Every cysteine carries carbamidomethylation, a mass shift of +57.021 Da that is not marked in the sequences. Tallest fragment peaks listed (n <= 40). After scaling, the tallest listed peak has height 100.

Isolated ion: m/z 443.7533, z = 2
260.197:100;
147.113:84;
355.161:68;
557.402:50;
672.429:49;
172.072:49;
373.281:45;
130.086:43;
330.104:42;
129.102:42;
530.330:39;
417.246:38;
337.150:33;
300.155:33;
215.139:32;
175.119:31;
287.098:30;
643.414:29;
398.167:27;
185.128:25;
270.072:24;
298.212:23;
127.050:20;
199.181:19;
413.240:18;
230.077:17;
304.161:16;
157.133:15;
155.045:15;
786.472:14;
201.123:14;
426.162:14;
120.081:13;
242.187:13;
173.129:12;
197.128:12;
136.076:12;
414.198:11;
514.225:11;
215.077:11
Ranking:
#1 [+43.0058]-GNDIALLK	0.40
#2 [+43.0058]-GNDIALIK	0.40
Leucine and isoleucine cannot be told apart here.
Measured neutral mass: 885.492 Da
Labelled peaks, assuming the first:
129.102,y1-H2O
130.086,y1-NH3
147.113,y1
215.077,b2
242.187,y2-H2O
260.197,y2
298.212,internal IAL
300.155,internal DIA
330.104,b3
373.281,y3
413.240,internal DIAL
414.198,internal NDIA
426.162,b4-NH3
514.225,b5
557.402,y5
672.429,y6
786.472,y7

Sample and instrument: Digestion protease: trypsin. The instrument in this experiment was Orbitrap Fusion; ions were fragmented by HCD.